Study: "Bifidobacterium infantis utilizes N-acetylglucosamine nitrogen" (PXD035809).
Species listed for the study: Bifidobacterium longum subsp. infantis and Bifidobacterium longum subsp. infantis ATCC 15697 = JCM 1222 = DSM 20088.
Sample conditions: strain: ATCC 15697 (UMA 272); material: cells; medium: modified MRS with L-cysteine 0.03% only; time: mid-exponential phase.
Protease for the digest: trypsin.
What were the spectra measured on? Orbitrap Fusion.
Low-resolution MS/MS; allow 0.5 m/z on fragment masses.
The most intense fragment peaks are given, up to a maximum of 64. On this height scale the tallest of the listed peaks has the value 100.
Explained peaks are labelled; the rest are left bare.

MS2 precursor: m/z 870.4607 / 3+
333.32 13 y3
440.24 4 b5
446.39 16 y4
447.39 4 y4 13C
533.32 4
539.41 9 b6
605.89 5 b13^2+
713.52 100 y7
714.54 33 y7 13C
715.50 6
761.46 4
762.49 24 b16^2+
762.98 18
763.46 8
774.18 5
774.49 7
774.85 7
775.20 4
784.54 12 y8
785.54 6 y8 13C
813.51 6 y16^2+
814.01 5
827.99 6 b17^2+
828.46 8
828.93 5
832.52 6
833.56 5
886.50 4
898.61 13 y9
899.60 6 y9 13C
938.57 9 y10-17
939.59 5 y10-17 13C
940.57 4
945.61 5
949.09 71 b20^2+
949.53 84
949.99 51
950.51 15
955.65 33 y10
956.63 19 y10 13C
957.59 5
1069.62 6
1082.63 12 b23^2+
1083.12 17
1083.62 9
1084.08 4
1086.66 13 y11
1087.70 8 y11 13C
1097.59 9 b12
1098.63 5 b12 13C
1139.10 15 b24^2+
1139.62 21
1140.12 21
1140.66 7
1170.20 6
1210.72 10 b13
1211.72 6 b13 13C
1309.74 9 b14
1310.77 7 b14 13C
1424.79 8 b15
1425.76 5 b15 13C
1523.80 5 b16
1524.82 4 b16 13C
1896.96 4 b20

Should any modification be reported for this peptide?
No reportable modification.

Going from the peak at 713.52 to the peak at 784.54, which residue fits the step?
Observed difference: 71.02. Matching residue: alanine (A). Residue mass: 71.04.

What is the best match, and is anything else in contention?
TGLPAVADDSGLIVDVMGNAPGILSAR [0.99]

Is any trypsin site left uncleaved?
Zero.

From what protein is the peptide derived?
dITP/XTP pyrophosphatase (Blon_0412, B7GN27, Bifidobacterium longum), residues 66 to 92.

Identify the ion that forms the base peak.
What appears at m/z 713.52 is y7, namely the last 7 residues (PGILSAR), charge 1+.

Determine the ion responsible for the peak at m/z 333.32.
The peak at m/z 333.32 comes from y3, that is, the last 3 residues (SAR), charge 1+.